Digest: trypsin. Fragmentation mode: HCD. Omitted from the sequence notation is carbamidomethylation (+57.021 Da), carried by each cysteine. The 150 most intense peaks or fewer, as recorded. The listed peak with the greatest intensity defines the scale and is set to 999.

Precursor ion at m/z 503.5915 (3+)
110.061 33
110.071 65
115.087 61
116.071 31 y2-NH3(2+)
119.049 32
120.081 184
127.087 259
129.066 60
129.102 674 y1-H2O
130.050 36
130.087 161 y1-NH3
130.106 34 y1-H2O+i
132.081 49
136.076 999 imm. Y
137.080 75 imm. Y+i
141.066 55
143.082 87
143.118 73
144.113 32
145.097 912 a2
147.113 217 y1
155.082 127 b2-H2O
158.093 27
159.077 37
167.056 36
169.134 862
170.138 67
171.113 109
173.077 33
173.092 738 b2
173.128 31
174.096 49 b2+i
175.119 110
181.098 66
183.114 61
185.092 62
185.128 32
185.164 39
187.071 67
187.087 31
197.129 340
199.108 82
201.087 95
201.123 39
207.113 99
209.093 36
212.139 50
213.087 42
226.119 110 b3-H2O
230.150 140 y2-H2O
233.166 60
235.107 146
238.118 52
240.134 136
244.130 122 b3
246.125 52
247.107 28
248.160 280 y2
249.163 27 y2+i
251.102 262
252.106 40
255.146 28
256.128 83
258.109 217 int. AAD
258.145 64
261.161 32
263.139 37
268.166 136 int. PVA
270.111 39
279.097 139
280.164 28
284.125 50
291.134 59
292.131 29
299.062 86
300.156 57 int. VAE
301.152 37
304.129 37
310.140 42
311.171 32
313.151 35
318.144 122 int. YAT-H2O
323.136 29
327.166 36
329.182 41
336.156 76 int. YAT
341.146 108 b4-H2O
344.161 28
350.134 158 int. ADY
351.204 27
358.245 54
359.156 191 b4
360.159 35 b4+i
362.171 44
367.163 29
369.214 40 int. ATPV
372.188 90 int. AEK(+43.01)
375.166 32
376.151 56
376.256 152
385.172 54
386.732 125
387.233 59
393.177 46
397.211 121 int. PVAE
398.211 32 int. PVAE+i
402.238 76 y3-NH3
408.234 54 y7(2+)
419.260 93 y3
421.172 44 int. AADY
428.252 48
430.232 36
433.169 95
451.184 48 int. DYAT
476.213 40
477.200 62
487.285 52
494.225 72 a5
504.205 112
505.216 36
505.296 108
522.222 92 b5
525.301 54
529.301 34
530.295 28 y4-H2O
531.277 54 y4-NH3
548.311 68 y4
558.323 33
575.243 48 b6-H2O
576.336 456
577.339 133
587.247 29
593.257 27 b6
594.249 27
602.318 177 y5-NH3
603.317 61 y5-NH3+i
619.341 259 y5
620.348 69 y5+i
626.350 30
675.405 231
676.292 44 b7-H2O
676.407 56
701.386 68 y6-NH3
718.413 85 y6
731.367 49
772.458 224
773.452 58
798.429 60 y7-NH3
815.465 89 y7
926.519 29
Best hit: TAADYATPVAEK(+43.01)TK (0.85)
Modifications: carbamylation on K12; Formula: C65H105N17O24; Theoretical neutral mass: 1507.7518 Da; Mass error: +0.6 ppm; Share of listed intensity explained: 49%; Backbone bonds with an ion: 12 of 13; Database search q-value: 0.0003; Neutral mass: 1507.753 Da; Residues whose order the peaks leave open: T1-A2